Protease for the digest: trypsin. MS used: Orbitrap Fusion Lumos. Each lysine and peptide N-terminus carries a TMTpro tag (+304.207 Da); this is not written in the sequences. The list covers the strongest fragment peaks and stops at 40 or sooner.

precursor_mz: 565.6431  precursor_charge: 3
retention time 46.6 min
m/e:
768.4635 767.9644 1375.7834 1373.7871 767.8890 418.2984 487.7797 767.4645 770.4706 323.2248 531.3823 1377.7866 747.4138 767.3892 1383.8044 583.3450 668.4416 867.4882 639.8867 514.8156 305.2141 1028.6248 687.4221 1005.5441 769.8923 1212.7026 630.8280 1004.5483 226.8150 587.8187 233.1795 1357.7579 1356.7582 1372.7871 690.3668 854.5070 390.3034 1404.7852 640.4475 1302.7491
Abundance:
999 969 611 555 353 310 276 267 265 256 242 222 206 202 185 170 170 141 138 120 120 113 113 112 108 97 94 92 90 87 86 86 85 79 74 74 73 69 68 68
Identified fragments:
y6 747.4138
y8^2+ 487.7797
y10^2+ 587.8187
b9^2+ 630.8280
whole tag 305.2141
Best hit: SEAEARPTNFIR (fairly high)
Calculated monoisotopic mass: 1693.9072 Da
Error: +0.1 ppm
Neutral mass: 1693.907 Da
Order taken from the database: S1-E2, A3-E4, A5-R6, P7-N9, F10-R12